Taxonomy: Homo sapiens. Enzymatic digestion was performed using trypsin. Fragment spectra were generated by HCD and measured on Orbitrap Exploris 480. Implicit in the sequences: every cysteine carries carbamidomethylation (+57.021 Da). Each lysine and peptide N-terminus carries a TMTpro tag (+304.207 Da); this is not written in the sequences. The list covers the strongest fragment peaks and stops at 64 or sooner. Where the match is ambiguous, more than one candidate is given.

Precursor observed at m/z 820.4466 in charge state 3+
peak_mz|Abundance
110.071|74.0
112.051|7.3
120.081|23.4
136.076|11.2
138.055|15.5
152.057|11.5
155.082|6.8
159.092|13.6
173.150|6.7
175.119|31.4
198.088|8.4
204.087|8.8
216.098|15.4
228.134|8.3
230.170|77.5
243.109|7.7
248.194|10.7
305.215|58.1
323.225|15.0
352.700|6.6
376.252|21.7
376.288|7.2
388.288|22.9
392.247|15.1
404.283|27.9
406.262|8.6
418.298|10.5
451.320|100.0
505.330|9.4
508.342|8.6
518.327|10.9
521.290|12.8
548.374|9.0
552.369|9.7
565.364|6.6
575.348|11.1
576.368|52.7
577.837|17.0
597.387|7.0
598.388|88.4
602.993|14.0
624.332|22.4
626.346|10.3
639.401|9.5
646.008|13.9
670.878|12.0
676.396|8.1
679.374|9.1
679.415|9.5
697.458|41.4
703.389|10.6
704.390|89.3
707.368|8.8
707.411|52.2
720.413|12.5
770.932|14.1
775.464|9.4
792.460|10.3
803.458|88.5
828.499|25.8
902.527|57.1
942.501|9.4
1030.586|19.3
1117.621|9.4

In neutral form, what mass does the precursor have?
From (m/z − 1.00728) × 3 we get 2458.318 Da.

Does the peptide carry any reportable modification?
No reportable modification.

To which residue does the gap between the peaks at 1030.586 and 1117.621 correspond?
Delta = 87.035; match: serine (S) (residue mass 87.032).

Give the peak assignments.
451.320 is y1, 598.388 is y2, 697.458 is y3, 828.499 is y4, 404.283 is b1, 518.327 is b2, 575.348 is b3, 704.390 is b4, 803.458 is b5, 902.527 is b6, 1030.586 is b7, 1117.621 is b8, 376.288 is a1, 676.396 is a4, 775.464 is a5, 198.088 is internal-QS-H2O, 216.098 is internal-QS, 228.134 is internal-VQ, 243.109 is internal-NQ, 120.081 is Imm-F, 305.215 is whole tag

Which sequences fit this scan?
VNGEVVQSGNTNQMVFK (0.99)